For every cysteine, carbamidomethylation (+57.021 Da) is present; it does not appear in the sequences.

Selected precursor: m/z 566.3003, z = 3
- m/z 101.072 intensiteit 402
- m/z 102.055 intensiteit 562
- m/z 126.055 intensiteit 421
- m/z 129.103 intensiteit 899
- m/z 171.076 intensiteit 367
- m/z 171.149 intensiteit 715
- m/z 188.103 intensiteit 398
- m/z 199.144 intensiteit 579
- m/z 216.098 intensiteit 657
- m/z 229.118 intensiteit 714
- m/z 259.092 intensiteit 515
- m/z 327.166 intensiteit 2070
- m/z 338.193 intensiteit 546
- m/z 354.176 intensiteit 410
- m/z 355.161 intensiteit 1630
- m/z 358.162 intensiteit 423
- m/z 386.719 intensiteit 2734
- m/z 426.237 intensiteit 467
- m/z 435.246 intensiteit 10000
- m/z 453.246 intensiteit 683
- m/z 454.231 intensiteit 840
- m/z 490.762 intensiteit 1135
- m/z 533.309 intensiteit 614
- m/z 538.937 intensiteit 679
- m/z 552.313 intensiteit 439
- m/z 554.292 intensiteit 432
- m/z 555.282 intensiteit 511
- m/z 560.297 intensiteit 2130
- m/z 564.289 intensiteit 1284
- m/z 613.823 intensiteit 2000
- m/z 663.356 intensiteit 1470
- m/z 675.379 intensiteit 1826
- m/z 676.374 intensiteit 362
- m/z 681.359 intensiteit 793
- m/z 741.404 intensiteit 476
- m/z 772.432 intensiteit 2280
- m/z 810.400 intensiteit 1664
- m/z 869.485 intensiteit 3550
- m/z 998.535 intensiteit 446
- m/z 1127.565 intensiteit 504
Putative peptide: QSGVVVEEPPPSKTSR (99%)
Share of listed intensity explained: 88%
Source protein: Cyclin-dependent kinase 12 (CDK12, Q9NYV4)
Order not shown by the fragments: Q1-S2, G3-V4, P11-R16
Fragment annotation: 675.379 (y6), 338.193 (y6²⁺), 772.432 (y7), 386.719 (y7²⁺), 869.485 (y8), 435.246 (y8²⁺), 998.535 (y9), 1127.565 (y10), 564.289 (y10²⁺), 613.823 (y11²⁺), 663.356 (y12²⁺), 741.404 (y14²⁺), 216.098 (b2), 426.237 (y8-H2O²⁺), 490.762 (y9-H2O²⁺), 555.282 (y10-H2O²⁺), 354.176 (b4-H2O), 355.161 (b4-NH3), 453.246 (b5-H2O), 454.231 (b5-NH3), 552.313 (b6-H2O), 681.359 (b7-H2O), 810.400 (b8-H2O), 101.072 (a1), 188.103 (a2), 560.297 (prec-H2O³⁺), 171.149 (internal VV-CO), 199.144 (internal VV), 229.118 (internal VE), 259.092 (internal EE), 358.162 (internal VEE), 102.055 (immonium E)

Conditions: The sample comes from Homo sapiens. The sample: material: cultured breast cancer cells. Proteins were proteolysed with trypsin. The experiment used HCD for fragmentation.